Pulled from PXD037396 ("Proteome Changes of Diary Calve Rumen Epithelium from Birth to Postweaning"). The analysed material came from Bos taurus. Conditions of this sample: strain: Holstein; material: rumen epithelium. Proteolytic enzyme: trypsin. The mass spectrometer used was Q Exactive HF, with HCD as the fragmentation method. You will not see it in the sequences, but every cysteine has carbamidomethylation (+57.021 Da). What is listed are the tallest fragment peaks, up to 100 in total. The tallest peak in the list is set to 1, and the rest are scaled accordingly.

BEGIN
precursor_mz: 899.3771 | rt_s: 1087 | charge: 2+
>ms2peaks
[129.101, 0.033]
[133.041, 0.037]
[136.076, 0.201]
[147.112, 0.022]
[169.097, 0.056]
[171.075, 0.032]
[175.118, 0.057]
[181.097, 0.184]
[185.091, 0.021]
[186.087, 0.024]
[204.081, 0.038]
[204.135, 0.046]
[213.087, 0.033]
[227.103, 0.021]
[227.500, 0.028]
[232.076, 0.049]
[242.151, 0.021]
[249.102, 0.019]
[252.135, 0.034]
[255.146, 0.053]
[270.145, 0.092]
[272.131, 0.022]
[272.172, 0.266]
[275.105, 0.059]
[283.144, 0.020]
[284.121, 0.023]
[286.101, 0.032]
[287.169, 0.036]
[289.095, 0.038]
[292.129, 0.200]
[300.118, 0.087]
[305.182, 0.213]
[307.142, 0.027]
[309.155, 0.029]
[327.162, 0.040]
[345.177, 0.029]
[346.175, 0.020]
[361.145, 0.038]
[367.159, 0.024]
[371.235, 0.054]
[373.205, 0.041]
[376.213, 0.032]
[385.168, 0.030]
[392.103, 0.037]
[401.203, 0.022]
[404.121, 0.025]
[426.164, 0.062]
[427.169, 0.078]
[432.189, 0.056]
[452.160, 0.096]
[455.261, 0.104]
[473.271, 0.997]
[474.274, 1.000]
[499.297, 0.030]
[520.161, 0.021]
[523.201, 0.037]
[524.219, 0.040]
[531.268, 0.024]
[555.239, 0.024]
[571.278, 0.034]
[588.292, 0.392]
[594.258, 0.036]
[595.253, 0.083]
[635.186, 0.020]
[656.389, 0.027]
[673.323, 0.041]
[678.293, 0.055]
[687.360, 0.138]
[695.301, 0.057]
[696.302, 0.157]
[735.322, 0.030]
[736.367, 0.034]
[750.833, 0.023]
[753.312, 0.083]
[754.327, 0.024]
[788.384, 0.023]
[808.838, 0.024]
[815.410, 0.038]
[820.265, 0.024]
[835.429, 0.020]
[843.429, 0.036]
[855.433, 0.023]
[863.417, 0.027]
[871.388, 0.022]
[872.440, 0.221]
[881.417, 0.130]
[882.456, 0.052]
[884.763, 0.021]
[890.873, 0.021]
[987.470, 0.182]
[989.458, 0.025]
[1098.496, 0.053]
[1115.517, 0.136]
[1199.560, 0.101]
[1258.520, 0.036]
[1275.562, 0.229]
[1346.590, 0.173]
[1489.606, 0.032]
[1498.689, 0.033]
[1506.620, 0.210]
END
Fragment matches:
ion	m/z
imm. C(cam)	133.041
imm. Y	136.076
y1	175.118
y2-NH3	255.146
y2	272.172
b2-NH3	275.105
b2	292.129
y3	371.235
int CAC	392.103
int CQD	404.121
b3	452.160
int QCAC	520.161
b4	523.201
y4	531.268
y5	588.292
y6	687.360
y14-H2O 2+	808.838
y7	815.410
y8	872.440
p-NH3 2+	890.873
y9	987.470
y10-NH3	1098.496
y10	1115.517
y11-NH3	1258.520
y11	1275.562
y12	1346.590
y13-NH3	1489.606
y13	1506.620
Likeliest peptide: YQCACQDGQVGCVPR (0.99)
Precursor mass error: +0.2 ppm; Matched intensity: 37%; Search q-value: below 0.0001; Protein: CCN family member 3 (CCN3, F6QFT2); Position in protein: 138-152; Observed mass: 1796.740 Da; Order not fixed by the main ion series: Y1-Q2